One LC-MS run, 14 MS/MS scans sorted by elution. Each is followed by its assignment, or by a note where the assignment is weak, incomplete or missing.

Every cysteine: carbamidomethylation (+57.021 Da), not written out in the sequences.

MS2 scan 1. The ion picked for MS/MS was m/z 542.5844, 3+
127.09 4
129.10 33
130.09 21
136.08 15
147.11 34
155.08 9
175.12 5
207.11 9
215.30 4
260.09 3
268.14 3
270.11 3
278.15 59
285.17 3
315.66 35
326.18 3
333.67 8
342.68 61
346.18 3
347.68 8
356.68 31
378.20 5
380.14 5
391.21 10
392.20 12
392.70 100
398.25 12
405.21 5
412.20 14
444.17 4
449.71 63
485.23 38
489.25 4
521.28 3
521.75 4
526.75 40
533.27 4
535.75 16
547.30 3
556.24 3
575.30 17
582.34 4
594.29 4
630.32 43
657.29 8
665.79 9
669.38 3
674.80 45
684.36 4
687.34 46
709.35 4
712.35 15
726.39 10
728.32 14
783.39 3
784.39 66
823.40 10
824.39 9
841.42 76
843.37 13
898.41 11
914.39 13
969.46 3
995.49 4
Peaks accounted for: 147.11: y1, 278.15: y2, 556.24: y4, 657.29: y5, 728.32: y6, 914.39: y8, 391.21: b3, 575.30: b5, 712.35: b6, 356.68: b6^2, 783.39: b7, 392.20: b7^2, 898.41: b8, 449.71: b8^2, 969.46: b9, 485.23: b9^2, 535.75: b10^2, 674.80: b12^2, 129.10: y1-18, 130.09: y1-17, 270.11: y4-17^2, 347.68: b6-18^2, 526.75: b10-18^2, 665.79: b12-18^2, 207.11: a2, 547.30: a5, 684.36: a6, 380.14: TYD internal, 136.08: imm. Y
First choice: AYRPSHADATYDMK
Probability correct: 99%
Bonds covered: 9 of 13
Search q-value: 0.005
Order taken from the database: A1-R3, P4-S5, Y11-D12

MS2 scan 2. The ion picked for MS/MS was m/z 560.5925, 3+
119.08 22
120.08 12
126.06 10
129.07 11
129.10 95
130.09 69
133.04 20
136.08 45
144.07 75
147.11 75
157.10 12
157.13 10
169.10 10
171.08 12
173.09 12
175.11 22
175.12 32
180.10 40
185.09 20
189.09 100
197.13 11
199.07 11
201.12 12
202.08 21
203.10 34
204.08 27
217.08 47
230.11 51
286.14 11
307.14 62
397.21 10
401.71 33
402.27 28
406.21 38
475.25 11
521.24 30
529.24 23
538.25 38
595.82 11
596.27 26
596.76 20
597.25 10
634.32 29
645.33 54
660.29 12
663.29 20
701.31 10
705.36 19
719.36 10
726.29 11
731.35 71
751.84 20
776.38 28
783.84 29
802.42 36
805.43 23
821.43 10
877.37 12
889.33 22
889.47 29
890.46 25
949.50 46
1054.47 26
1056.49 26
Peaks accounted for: 147.11: y1, 307.14: y2, 406.21: y3, 521.24: y4, 634.32: y5, 705.36: y6, 802.42: y7, 401.71: y7^2, 645.33: y11^2, 731.35: y13^2, 217.08: b2, 129.10: y1-18, 130.09: y1-17, 199.07: b2-18, 189.09: a2, 397.21: PAID internal, 133.04: imm. C(cam)
First choice: DTGDTRETPAIDVCK isolated at M+2
Probability correct: 90%
Bonds covered: 9 of 14
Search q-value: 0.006
Order taken from the database: D1-T2, G3-D4, T5-T8

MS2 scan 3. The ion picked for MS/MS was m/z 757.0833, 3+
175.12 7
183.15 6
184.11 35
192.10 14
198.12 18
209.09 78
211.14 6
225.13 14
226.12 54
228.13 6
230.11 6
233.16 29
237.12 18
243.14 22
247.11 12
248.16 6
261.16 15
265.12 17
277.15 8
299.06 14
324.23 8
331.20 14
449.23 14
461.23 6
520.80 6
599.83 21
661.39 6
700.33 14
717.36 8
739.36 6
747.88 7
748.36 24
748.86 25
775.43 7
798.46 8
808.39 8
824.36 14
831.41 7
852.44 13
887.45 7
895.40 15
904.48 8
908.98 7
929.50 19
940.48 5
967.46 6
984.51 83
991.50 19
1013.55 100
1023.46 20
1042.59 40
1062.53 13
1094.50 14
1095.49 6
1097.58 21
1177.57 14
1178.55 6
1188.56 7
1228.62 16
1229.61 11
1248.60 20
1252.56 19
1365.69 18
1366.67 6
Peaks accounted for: 461.23: y4, 717.36: y6, 887.45: y8, 984.51: y9, 1097.58: y10, 1228.62: y11, 1365.69: y12, 1013.55: y18^2, 243.14: b2, 520.80: b9^2, 700.33: y6-17, 225.13: b2-18, 226.12: b2-17, 324.23: PII internal
First choice: NKPIILSHHMLPGLQQGQEK isolated at M+1
Probability correct: 90%
Bonds covered: 8 of 19
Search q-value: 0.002
Order taken from the database: N1-K2, P3-H8, G13-L14, G17-K20

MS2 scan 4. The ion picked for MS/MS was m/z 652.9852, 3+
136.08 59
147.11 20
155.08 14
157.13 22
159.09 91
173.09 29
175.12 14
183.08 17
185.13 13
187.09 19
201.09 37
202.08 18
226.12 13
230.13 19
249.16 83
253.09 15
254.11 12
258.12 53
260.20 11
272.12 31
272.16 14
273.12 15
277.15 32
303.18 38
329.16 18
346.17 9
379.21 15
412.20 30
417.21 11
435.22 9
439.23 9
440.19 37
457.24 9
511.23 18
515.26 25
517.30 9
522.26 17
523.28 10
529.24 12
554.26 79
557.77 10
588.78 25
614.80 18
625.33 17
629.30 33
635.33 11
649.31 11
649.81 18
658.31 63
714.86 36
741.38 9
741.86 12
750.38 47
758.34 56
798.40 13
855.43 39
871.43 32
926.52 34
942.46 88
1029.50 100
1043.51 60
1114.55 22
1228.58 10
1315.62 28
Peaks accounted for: none
First choice: unidentified

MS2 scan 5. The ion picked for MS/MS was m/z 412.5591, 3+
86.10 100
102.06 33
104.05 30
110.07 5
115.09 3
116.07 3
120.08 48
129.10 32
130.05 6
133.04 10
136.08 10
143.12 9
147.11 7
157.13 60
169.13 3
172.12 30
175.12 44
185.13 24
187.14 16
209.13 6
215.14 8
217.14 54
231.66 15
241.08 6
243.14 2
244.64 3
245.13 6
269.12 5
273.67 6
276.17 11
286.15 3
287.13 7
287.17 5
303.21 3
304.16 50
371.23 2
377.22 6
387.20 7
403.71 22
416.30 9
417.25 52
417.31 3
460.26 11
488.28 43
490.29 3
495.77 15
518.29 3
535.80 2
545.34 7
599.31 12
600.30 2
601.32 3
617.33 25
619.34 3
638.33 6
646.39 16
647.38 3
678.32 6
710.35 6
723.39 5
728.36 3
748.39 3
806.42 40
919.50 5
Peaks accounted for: 175.12: y1, 304.16: y2, 417.25: y3, 209.13: y3^2, 488.28: y4, 244.64: y4^2, 617.33: y5, 276.17: b2, 377.22: b3, 619.34: b5, 748.39: b6, 286.15: y2-18, 287.13: y2-17, 599.31: y5-18, 535.80: y9-18^2, 157.13: AI-28 internal, 185.13: AI internal, 215.14: VE[+14.0157]-28 internal, 243.14: VE[+14.0157] internal, 86.10: imm. L/I, 102.06: imm. E, 120.08: imm. F
First choice: FKTVE[+14.0157]EAIER
Probability correct: 55%
Alternatives: other, 45%

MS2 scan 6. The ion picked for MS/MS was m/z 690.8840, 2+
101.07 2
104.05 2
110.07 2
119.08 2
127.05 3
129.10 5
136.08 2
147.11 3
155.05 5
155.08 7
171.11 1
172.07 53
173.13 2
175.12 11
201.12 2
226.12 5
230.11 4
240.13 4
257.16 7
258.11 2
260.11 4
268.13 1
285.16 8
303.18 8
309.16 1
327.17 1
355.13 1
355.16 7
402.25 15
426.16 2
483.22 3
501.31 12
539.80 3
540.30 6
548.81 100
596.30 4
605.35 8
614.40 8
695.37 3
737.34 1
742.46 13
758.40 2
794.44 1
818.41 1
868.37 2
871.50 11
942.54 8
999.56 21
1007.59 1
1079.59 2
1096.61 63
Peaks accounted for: none
First choice: no confident match

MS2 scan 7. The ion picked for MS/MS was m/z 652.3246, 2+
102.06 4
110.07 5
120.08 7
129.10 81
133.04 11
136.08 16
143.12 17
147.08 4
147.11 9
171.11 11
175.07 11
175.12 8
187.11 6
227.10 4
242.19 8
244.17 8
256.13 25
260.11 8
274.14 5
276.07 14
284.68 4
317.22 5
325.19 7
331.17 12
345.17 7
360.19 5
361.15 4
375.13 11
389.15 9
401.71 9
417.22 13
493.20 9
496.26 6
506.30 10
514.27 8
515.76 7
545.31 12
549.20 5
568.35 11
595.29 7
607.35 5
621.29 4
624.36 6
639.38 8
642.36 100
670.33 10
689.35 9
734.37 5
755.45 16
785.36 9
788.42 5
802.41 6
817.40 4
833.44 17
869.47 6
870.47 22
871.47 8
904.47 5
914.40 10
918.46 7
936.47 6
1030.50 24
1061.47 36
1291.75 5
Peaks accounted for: 175.12: y1, 670.33: y5, 785.36: y6, 914.40: y7, 1061.47: y8, 595.29: y9^2, 242.19: b2, 102.06: imm. E, 120.08: imm. F, 136.08: imm. Y
First choice: LKFEDYFANR isolated at M+1
Probability correct: 90%
Bonds covered: 6 of 9
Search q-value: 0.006
Order taken from the database: Y6-N9

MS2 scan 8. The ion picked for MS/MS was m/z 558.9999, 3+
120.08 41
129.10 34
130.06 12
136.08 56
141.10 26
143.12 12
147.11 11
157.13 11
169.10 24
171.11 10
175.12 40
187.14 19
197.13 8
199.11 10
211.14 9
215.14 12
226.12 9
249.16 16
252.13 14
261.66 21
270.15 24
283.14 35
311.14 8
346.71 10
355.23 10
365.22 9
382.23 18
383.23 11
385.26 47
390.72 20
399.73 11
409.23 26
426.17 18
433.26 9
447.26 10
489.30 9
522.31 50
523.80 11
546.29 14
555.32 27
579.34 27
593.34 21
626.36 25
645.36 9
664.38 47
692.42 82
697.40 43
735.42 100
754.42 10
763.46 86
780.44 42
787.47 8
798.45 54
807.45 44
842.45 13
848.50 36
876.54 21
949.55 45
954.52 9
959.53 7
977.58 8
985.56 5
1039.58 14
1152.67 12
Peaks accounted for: 175.12: y1, 385.26: y3, 522.31: y4, 261.66: y4^2, 692.42: y6, 346.71: y6^2, 763.46: y7, 382.23: y7^2, 876.54: y8, 977.58: y9, 489.30: y9^2, 555.32: b5, 626.36: b6, 697.40: b7, 798.45: b8, 399.73: b8^2, 1039.58: b11, 1152.67: b12, 645.36: b13^2, 780.44: b8-18, 390.72: b8-18^2, 447.26: b9-18^2, 143.12: AV-28 internal, 171.11: AV internal, 187.14: TI-28 internal, 197.13: TI-18 internal, 211.14: PL internal, 215.14: TI internal, 355.23: IAGL internal
First choice: RAVLDAATIAGLHPLR isolated at M+1
Probability correct: 99%
Bonds covered: 10 of 15
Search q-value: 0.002
Order taken from the database: R1-D5, P14-L15

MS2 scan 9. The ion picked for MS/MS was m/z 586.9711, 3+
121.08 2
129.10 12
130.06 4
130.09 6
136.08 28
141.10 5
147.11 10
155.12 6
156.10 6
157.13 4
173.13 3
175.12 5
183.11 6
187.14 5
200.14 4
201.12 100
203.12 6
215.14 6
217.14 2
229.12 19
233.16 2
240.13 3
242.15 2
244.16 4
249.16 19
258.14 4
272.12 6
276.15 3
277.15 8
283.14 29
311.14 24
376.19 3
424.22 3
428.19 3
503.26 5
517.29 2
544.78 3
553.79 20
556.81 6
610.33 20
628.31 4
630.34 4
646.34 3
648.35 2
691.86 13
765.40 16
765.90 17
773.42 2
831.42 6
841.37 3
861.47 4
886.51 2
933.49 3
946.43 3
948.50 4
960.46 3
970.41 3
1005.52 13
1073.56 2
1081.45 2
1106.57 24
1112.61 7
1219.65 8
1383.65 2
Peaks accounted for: 147.11: y1, 276.15: y2, 517.29: y4, 646.34: y5, 861.47: y7, 948.50: y8, 1005.52: y9, 503.26: y9^2, 1106.57: y10, 553.79: y10^2, 1219.65: y11, 610.33: y11^2, 691.86: y12^2, 765.40: y13^2, 229.12: b2, 376.19: b3, 129.10: y1-18, 130.09: y1-17, 258.14: y2-18, 544.78: y10-18^2, 201.12: a2, 187.14: IT-28 internal, 215.14: IT internal, 242.15: QL internal, 249.16: YI-28 internal, 277.15: YI internal, 283.14: FY-28 internal, 311.14: FY internal, 424.22: IFY internal, 136.08: imm. Y, 765.90: y13^2 M+1
First choice: DIFYITGSSKEQLEK isolated at M+1
Probability correct: 99%
Bonds covered: 11 of 14
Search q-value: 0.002
Order taken from the database: D1-I2, S9-K10, Q12-L13

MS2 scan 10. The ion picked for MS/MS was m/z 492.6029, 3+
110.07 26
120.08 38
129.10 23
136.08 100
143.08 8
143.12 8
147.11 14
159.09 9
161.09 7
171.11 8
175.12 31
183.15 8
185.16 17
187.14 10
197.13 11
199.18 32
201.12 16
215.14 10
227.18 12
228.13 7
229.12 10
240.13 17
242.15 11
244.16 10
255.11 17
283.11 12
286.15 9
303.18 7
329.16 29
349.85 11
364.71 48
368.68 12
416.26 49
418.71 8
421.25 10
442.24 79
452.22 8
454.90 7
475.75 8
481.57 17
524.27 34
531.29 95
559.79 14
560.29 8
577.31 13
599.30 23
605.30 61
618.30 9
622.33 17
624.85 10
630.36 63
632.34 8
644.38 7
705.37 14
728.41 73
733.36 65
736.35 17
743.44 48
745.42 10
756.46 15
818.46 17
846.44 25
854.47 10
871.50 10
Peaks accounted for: none
First choice: none found

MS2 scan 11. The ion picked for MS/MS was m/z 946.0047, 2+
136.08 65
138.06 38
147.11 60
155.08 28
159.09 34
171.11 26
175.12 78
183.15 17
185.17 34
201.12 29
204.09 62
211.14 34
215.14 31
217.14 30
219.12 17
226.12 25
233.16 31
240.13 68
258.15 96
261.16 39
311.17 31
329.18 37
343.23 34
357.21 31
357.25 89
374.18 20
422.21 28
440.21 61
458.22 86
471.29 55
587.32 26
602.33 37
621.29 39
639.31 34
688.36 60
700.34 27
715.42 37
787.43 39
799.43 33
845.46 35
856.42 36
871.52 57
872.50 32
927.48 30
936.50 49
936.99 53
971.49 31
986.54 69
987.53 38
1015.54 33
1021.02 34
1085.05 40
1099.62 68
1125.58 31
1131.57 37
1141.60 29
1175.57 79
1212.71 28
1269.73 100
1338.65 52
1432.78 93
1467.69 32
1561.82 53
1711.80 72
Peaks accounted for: 147.11: y1, 357.25: y3, 471.29: y4, 602.33: y5, 715.42: y6, 871.52: y8, 986.54: y9, 1099.62: y10, 1212.71: y11, 1269.73: y12, 1432.78: y13, 1561.82: y14, 845.46: y15^2, 329.18: b3, 458.22: b4, 621.29: b5, 1175.57: b11, 311.17: b3-18, 440.21: b4-18, 936.50: precursor-18^2, 936.99: precursor-17^2, 171.11: GL internal, 183.15: PL-28 internal, 211.14: PL internal, 240.13: KE-18 internal, 258.15: KE internal, 136.08: imm. Y
First choice: EAKEYGLIDGVIMNPLK isolated at M+1
Probability correct: 99%
Bonds covered: 13 of 16
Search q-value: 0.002
Order taken from the database: E1-A2, G10-V11, P15-L16

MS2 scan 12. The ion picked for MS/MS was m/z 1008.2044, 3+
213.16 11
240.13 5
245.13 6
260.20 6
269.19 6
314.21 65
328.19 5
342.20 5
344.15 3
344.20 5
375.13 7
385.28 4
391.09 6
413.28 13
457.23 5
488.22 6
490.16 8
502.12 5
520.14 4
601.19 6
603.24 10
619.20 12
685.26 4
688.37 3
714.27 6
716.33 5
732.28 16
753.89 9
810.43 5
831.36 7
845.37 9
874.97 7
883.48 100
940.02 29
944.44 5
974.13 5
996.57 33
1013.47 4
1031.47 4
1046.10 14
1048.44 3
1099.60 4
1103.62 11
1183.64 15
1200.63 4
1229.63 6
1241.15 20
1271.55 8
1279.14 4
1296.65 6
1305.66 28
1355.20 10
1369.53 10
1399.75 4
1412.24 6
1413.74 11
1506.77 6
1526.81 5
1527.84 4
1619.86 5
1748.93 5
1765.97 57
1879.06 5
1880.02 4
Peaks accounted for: 260.20: y2, 688.37: y6, 1200.63: y10, 1413.74: y13, 1526.81: y14, 1765.97: y17, 883.48: y17^2, 1046.10: y20^2, 1183.64: y22^2, 1241.15: y23^2, 1305.66: y24^2, 1355.20: y25^2, 314.21: b3, 413.28: b4, 1748.93: y17-17, 874.97: y17-17^2, 1296.65: y24-18^2, 385.28: a4, 213.16: LV internal, 240.13: PAA internal, 342.20: LVE internal, 344.15: VED internal, 391.09: DCD internal, 457.23: LVED internal, 520.14: EDCD internal
First choice: SILVEDCDILVPAALGGVINRENANEIK
Probability correct: 90%
Bonds covered: 11 of 27
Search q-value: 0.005
Order taken from the database: S1-L3, C7-D8, I9-V11, P12-A14, G16-V18, I19-E22, N23-E26, I27-K28

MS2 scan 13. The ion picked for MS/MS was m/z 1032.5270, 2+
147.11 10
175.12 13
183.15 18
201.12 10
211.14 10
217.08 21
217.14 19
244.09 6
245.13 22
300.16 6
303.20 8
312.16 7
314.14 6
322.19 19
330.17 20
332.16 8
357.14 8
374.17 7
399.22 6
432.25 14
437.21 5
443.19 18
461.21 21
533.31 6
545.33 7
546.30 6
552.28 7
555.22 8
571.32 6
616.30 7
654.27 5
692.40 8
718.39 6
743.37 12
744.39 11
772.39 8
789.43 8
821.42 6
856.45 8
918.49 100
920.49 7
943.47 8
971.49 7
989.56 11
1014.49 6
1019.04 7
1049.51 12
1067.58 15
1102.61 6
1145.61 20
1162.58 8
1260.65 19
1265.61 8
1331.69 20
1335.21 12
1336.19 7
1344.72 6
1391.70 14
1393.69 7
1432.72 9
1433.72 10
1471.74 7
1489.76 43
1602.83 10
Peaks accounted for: 147.11: y1, 303.20: y3, 432.25: y4, 545.33: y5, 692.40: y6, 1260.65: y11, 1331.69: y12, 1432.72: y13, 1489.76: y14, 1602.83: y15, 332.16: b3, 461.21: b4, 1471.74: y14-18, 443.19: b4-18, 300.16: EIG internal, 399.22: IEGV internal, 1433.72: y13 M+1
First choice: M[+15.9949]LAEIGTAENIPDFIEGVK isolated at M+1
Probability correct: 99%
Bonds covered: 11 of 18
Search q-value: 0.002
Order taken from the database: M1-A3, E9-D13, G17-V18

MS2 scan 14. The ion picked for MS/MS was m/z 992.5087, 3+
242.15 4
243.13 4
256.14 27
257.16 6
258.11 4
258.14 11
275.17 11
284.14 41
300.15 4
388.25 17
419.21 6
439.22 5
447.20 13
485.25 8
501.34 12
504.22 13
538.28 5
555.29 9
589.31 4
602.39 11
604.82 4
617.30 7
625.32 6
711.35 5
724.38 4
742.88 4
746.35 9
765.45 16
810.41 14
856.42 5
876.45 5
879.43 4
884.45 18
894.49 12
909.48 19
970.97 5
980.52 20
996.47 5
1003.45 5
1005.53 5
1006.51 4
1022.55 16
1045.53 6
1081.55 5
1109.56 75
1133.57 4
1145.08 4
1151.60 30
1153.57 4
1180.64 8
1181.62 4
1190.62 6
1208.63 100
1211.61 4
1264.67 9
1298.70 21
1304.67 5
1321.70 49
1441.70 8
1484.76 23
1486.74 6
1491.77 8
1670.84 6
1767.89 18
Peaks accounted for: none
First choice: no reliable match

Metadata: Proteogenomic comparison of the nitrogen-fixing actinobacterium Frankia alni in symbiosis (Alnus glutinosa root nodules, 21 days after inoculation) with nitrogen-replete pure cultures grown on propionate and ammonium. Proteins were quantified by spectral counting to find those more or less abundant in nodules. Pellets lysed in LDS buffer with bead-beating, short SDS-PAGE, single-band in-gel reduction, iodoacetamide alkylation and trypsin digestion. NanoLC C18 60 min gradient on a Q Exactive HF, Top20 data-dependent acquisition, spectral counting. Recorded for this sample: organism: Frankia alni; strain: ACN14a. Digestion: trypsin. Instrument of acquisition: Q Exactive HF.